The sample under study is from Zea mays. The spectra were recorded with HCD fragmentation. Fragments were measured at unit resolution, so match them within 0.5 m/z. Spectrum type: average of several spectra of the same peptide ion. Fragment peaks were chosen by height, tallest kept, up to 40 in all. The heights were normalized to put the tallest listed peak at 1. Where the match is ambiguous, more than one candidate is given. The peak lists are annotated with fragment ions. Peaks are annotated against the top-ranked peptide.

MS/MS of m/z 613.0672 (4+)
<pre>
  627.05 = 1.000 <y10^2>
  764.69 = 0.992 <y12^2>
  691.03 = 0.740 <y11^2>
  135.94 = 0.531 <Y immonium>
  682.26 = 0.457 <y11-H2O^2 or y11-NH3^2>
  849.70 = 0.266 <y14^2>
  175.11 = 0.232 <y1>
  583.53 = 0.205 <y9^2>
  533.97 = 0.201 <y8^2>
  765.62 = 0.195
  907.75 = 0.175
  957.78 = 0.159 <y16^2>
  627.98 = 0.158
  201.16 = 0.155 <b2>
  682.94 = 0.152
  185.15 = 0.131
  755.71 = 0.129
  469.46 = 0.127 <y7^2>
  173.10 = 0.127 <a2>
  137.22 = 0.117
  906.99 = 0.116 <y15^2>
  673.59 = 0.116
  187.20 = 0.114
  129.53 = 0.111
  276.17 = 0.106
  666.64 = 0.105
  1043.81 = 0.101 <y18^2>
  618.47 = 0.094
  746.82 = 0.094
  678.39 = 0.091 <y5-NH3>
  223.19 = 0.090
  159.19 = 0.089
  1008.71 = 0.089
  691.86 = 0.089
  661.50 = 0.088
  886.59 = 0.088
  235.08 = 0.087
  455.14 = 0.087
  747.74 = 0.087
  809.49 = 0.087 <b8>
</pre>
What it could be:
1) LSYATTDGLFQSVELENHIRR: 99%
Modified residues: none | Formula: C107H169N31O35 | Calculated mass: 2448.2397 Da | Matched intensity: 68% | Cleavages seen: 13 of 20 | Order not shown by the fragments: L1-S2, A4-T5, L15-R20